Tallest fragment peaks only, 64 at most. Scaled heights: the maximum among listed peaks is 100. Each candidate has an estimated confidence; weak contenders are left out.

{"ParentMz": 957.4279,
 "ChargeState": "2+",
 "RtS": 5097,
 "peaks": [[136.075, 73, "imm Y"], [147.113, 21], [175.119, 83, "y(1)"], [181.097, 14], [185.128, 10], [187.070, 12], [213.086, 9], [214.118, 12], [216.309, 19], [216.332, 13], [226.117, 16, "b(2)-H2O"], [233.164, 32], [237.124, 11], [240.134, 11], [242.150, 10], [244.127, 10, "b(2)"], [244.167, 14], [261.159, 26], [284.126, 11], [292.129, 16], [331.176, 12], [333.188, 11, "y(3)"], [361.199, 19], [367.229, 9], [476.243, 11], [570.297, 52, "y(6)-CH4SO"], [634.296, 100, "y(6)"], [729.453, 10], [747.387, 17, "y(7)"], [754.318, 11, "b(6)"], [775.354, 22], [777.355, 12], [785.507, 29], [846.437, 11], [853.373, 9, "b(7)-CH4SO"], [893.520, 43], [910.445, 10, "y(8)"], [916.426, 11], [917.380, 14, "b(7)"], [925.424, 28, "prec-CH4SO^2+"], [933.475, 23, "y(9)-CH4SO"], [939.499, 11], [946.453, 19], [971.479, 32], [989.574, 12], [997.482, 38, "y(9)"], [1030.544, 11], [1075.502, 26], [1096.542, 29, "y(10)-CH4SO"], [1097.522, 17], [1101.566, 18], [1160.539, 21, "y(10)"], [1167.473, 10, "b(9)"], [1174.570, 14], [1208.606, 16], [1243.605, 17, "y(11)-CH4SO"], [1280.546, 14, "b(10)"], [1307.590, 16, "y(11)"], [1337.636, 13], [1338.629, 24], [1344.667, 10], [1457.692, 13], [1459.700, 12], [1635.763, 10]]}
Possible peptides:
* DKM(+15.99)DTFYSYIPGM(+15.99)ASR (confidence 98%)
Modified residues: oxidation on M3 and oxidation on M13
Elemental formula: C83H124N20O28S2
Theoretical neutral mass: 1912.8335 Da
Explained intensity: 47%
Backbone bonds with an ion: 9 of 15
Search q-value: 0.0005
Measured neutral mass: 1912.841 Da
Order not shown by the fragments: D1-K2, M3-T5, P11-M13, A14-S15

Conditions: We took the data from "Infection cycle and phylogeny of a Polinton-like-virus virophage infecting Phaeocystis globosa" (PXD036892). Recorded for this sample: method: Q Exactive HF. Proteolytic enzyme: trypsin. Fragmentation | HCD.